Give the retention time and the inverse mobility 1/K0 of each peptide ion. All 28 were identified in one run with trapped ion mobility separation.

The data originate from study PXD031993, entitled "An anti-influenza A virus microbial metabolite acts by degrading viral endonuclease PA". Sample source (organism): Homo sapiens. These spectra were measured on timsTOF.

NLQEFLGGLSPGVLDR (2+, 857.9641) RT 80.2 min; 1/K0 = 1.129
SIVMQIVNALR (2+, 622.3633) RT 81.0 min; 1/K0 = 0.897
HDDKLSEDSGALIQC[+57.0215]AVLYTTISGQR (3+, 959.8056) RT 69.4 min; 1/K0 = 1.034
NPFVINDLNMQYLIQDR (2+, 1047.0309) RT 81.3 min; 1/K0 = 1.197
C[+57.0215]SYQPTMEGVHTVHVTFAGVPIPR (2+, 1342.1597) RT 58.7 min; 1/K0 = 1.341
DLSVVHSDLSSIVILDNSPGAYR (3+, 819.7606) RT 75.8 min; 1/K0 = 0.957
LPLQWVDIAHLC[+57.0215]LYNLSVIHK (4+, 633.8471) RT 84.8 min; 1/K0 = 0.869
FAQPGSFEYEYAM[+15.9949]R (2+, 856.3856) RT 43.9 min; 1/K0 = 1.072
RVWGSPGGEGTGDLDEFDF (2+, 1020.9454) RT 70.3 min; 1/K0 = 1.173
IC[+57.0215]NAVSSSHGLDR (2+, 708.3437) RT 11.5 min; 1/K0 = 1.000
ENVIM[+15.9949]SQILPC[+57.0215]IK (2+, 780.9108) RT 58.6 min; 1/K0 = 1.038
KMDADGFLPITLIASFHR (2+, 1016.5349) RT 64.7 min; 1/K0 = 1.200
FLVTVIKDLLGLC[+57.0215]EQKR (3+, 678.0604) RT 82.9 min; 1/K0 = 0.967
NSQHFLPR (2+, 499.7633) RT 13.8 min; 1/K0 = 0.850
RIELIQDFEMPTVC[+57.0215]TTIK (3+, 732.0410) RT 71.1 min; 1/K0 = 0.897
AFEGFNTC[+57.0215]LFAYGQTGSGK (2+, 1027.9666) RT 69.0 min; 1/K0 = 1.184
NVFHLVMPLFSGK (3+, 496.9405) RT 77.1 min; 1/K0 = 0.794
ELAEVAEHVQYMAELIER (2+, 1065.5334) RT 80.1 min; 1/K0 = 1.251
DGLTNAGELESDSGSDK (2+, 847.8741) RT 26.0 min; 1/K0 = 1.074
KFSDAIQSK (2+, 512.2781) RT 10.6 min; 1/K0 = 0.840
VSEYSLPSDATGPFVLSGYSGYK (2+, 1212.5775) RT 71.9 min; 1/K0 = 1.292
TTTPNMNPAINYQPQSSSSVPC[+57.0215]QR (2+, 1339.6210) RT 38.7 min; 1/K0 = 1.339
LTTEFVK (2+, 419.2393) RT 25.7 min; 1/K0 = 0.777
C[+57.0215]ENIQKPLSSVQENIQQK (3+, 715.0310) RT 31.0 min; 1/K0 = 0.896
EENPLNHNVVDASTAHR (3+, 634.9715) RT 19.9 min; 1/K0 = 0.904
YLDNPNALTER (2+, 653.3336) RT 30.2 min; 1/K0 = 0.955
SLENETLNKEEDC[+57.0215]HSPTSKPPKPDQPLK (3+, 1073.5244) RT 19.2 min; 1/K0 = 1.059
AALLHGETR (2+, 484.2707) RT 9.3 min; 1/K0 = 0.877